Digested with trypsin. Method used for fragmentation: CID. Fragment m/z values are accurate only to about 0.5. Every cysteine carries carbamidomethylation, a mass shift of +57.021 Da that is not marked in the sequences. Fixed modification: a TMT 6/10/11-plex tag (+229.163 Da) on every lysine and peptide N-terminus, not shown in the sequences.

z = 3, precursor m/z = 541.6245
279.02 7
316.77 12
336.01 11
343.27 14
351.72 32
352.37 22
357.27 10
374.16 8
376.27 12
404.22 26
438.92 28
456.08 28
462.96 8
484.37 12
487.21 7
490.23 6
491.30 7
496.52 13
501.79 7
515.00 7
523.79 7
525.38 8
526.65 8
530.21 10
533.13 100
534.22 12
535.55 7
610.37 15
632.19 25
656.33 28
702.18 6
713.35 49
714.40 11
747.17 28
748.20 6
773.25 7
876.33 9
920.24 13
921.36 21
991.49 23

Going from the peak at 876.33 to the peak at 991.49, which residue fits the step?
A residue mass of 115.03, that of aspartate (D), matches the observed gap of 115.16.

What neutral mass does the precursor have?
Neutral mass = 3 × (m/z − 1.00728) = 1621.852 Da.

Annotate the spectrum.
  533.13 y4
  713.35 b5
  747.17 y6
  656.33 b4
  438.92 b6^2
  404.22 y3
  632.19 y5
  991.49 b7
  610.37 b9^2
  343.27 b1
  496.52 b7^2
  484.37 y8^2
  534.22 y4 iso1
  316.77 y5^2
  714.40 b5 iso1
  357.27 b5^2
  876.33 b6
  374.16 y6^2
  487.21 b7-H2O^2
  535.55 prec-H2O^3
  748.20 y6 iso1

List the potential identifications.
LISLGYDVENDR
Match confidence: secure, 99%